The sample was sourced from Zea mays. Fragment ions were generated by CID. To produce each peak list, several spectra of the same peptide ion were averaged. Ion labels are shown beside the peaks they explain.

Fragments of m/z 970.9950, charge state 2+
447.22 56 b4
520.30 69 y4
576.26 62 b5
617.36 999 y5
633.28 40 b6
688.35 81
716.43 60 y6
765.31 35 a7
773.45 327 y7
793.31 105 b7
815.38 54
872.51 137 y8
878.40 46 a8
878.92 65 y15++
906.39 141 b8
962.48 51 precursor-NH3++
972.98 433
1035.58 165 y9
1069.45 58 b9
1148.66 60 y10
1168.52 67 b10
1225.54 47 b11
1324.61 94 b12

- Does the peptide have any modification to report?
  Yes, as follows: carbamidomethylation on C7.

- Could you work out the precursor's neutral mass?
  1939.975 Da, the result of (m/z minus 1.00728) times 2.

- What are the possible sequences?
  ALFDEGC(+57.02)IYVGVPPLYK (0.99)

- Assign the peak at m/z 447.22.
  The ion at m/z 447.22 is b4, corresponding to the first 4 residues (ALFD), charge 1+.